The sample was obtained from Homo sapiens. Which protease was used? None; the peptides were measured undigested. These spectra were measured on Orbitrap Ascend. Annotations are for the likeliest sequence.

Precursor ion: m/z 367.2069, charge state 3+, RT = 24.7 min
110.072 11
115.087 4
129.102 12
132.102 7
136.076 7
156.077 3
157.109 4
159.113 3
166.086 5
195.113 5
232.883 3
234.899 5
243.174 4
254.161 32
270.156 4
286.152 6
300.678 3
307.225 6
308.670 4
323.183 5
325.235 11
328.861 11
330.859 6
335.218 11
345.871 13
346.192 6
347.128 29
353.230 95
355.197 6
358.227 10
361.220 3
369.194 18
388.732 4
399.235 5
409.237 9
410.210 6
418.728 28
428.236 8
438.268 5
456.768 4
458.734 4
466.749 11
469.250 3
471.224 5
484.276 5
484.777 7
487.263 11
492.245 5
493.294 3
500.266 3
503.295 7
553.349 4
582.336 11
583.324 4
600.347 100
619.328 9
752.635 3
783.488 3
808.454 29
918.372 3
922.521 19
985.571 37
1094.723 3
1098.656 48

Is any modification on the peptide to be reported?
Yes. To report: oxidation on M4.

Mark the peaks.
y1 132.102, b2 254.161, y5(2+) 300.678, a3 325.235, b3-H2O 335.218, b3 353.230, y3-NH3 399.235, internal PSRQ 469.250, b4 500.266, y4 503.295, y5-H2O 582.336, y5-NH3 583.324, y5 600.347

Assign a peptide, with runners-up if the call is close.
RPVM[+15.9949]PSRQI
How sure: 99%

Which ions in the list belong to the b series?
b2, b3 and b4.

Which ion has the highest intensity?
That's y5 at m/z 600.347, in other words the last 5 residues (PSRQI), charge 1+.

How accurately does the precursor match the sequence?
That is an error of +1.9 ppm, since the calculated m/z is 367.2062.

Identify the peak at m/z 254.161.
The peak at m/z 254.161 belongs to b2, i.e. the first 2 residues (RP), charge 1+.